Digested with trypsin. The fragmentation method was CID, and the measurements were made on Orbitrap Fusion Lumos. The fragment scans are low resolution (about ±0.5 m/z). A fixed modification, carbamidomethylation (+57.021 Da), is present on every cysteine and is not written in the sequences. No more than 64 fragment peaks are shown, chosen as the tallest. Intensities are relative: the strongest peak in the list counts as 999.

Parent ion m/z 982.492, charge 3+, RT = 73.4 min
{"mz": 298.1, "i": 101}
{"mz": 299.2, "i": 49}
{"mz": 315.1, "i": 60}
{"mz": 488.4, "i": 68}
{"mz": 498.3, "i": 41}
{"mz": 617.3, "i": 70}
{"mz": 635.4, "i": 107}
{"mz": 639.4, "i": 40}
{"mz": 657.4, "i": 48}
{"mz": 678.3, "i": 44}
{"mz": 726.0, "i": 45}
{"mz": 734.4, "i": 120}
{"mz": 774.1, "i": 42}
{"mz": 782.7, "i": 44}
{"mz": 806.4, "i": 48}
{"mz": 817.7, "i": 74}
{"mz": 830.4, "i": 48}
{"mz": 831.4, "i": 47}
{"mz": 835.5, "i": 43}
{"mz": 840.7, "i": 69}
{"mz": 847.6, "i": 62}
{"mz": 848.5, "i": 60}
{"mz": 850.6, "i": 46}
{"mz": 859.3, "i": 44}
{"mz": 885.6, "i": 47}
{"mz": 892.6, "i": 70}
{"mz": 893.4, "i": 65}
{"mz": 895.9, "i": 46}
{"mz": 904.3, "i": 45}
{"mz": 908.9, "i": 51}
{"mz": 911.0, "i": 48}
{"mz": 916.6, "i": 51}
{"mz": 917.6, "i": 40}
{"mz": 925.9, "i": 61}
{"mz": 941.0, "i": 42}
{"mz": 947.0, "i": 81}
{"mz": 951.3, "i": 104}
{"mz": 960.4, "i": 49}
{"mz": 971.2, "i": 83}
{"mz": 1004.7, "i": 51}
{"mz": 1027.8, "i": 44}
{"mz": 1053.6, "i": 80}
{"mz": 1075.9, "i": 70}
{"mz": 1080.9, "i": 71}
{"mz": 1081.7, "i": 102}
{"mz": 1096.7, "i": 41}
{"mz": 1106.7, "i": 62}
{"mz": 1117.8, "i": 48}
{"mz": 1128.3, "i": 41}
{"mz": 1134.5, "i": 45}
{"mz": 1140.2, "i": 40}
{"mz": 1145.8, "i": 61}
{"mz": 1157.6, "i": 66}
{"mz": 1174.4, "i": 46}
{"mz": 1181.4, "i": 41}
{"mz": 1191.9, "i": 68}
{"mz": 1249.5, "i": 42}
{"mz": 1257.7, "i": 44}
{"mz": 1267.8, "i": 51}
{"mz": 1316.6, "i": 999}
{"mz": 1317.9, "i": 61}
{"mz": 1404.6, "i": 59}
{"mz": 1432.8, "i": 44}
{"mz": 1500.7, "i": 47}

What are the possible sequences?
WKPMIEEISGLTEGQDFHLVFSPER
Est. probability: 0.99

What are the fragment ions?
y23^2 (1316.6), y6 (734.4), y5 (635.4), y17-H2O^2 (951.3), b2-NH3 (298.1), y4 (488.4), y7 (847.6), b19^2 (1106.7), y20^2 (1145.8), y16^2 (916.6), b15^2 (850.6), b5-NH3 (639.4)

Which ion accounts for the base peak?
The signal at m/z 1316.6 corresponds to y23^2, namely the last 23 residues (PMIEEISGLTEGQDFHLVFSPER), charge 2+.

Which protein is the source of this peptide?
Nucleotide sugar dehydrogenase (H641_03702, U1GK67), residues 133 to 157.

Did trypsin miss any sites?
None.